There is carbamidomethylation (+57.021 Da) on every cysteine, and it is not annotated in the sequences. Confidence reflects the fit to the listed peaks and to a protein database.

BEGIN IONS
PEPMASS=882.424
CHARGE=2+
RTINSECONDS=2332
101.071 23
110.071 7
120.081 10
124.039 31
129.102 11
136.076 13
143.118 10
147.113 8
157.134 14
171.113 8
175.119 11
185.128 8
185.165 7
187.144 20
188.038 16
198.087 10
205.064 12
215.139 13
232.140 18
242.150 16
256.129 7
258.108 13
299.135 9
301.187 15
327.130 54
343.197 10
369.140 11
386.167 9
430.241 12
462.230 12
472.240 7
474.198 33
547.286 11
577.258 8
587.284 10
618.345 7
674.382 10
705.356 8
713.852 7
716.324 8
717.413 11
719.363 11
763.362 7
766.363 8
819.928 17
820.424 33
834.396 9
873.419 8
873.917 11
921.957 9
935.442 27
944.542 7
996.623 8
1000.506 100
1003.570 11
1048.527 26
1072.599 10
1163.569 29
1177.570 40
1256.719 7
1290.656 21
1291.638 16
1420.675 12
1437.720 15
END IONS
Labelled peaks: y1 = 175.12 | y2 = 232.14 | y4 = 462.23 | y5 = 577.26 | y6 = 705.36 | y7 = 834.40 | y8 = 935.44 | y9 = 1048.53 | y10 = 1177.57 | y11 = 1290.66 | y12 = 1437.72 | y12 2+ = 719.36 | b2 = 198.09 | b3 = 327.13 | b4 = 474.20 | b5 = 587.28 | b6 = 716.32 | a3 = 299.14 | precursor-H2O 2+ = 873.42 | precursor-NH3 2+ = 873.92 | imm F = 120.08
Leading candidate: [+26.0157]-NGEFIEITEKDTEGR (confidence 0.90)
Modified residues: an acetaldehyde adduct on the N-terminus
Theoretical neutral mass: 1762.8374 Da
Explained intensity: 37%

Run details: The enzyme used for digestion was trypsin. Recorded with HCD fragmentation (instrument: Orbitrap Exploris 480).